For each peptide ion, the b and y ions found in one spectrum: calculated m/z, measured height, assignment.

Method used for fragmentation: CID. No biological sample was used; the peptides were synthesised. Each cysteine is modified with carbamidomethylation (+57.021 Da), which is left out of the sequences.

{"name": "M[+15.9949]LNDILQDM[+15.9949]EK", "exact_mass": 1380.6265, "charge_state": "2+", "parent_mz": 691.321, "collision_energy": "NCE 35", "msms": {"261.127": [11, "b2"], "276.155": [2, "y2"], "375.170": [7, "b3"], "423.191": [12, "y3"], "490.197": [24, "b4"], "504.239": [1, "y8++"], "538.218": [40, "y4"], "561.261": [3, "y9++"], "603.281": [35, "b5"], "617.803": [2, "y10++"], "666.276": [55, "y5"], "716.365": [16, "b6"], "779.360": [100, "y6"], "844.423": [12, "b7"], "892.444": [22, "y7"], "959.450": [7, "b8"], "1007.471": [26, "y8"], "1106.486": [3, "b9"], "1121.514": [42, "y9"], "1234.598": [2, "y10"], "1235.528": [5, "b10"]}}

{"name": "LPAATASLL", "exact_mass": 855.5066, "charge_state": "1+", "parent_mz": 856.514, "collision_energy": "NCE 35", "msms": {"332.218": [1, "y3"], "353.218": [7, "b4"], "454.266": [12, "b5"], "504.303": [7, "y5"], "525.303": [41, "b6"], "575.340": [8, "y6"], "612.335": [52, "b7"], "646.377": [2, "y7"], "725.419": [100, "b8"], "743.430": [18, "y8"]}}

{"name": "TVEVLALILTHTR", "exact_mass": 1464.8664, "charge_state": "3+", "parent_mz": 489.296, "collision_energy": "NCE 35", "msms": {"201.123": [8, "b2"], "330.166": [1, "b3"], "462.785": [2, "y8++"], "519.327": [2, "y9++"], "568.861": [4, "y10++"], "633.382": [100, "y11++"]}}